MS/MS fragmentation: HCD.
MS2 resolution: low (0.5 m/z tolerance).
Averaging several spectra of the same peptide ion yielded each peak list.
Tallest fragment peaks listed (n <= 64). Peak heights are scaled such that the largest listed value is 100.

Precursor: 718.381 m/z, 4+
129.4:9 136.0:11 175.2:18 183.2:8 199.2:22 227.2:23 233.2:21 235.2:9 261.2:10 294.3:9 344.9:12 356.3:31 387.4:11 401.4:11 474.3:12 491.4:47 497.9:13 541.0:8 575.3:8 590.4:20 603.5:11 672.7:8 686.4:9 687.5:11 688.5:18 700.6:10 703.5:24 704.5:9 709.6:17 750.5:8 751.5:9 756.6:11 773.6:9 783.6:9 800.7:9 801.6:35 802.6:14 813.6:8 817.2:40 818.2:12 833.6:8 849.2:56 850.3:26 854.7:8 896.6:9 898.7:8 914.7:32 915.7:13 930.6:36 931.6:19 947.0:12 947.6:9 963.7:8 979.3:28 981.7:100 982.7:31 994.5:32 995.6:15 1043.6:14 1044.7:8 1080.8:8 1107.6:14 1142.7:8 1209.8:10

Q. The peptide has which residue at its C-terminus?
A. Residue: arginine (R).

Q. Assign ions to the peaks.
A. {"175.2": "y1 +R", "474.3": "y4 +LAD", "603.5": "y5 +E", "750.5": "y6 +M[Oxidation]", "994.5": "y8 +PF", "1107.6": "y9 +I", "800.7": "y14++", "849.2": "y15++ +P", "930.6": "y16++ +Y", "199.2": "b2 +TP", "575.3": "b6", "688.5": "b7 +L", "344.9": "b7++", "801.6": "b8 +L", "401.4": "b8++", "914.7": "b9 +L", "783.6": "b8-H2O", "896.6": "b9-H2O", "773.6": "a8", "979.3": "y17++ or b19-NH3++", "136.0": "immonium Y", "802.6": "b8 13C", "915.7": "b9 13C", "995.6": "y8 13C"}

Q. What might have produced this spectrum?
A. TPAPHALLLPYPAQGHVIPFM[Oxidation]ELADR
Chance of being right: 99%